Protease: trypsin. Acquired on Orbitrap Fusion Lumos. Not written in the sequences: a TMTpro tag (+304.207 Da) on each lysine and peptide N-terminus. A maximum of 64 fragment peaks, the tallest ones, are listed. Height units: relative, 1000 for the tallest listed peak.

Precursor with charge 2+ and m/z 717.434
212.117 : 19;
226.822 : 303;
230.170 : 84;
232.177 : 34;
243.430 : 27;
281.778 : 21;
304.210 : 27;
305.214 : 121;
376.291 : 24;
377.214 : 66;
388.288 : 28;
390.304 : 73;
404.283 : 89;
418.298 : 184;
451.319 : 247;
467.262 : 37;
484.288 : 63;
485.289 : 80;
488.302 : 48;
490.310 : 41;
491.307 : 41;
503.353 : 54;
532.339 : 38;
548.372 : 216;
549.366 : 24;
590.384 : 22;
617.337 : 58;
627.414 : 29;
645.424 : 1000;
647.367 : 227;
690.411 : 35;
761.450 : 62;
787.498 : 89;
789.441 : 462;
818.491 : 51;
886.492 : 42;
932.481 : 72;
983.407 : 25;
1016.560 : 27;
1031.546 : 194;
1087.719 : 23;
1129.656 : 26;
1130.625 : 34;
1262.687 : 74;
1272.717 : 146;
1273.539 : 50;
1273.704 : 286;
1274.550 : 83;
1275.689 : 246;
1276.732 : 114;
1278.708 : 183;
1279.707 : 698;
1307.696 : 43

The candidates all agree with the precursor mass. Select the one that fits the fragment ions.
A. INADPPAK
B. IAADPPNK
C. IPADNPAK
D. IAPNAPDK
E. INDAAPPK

The peptide is INDAAPPK (E). b and y ions matched in the spectrum: 4 for A, 3 for B, 3 for C, 3 for D and 10 for E.

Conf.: 99%
Annotation: {"cleaved tag": 305.214, "a1": 390.304, "b1": 418.298, "y1": 451.319, "b2": 532.339, "y2": 548.372, "y3-H2O": 627.414, "y3": 645.424, "b3": 647.367, "a5": 761.450, "y5": 787.498, "b5": 789.441, "b6": 886.492, "y7": 1016.560}
Probable second peptide in the scan: VVSVETAQAAR [z=2] - b2 503.353, b3 590.384, y6 617.337, b5 818.491, y9 932.481, y10 1031.546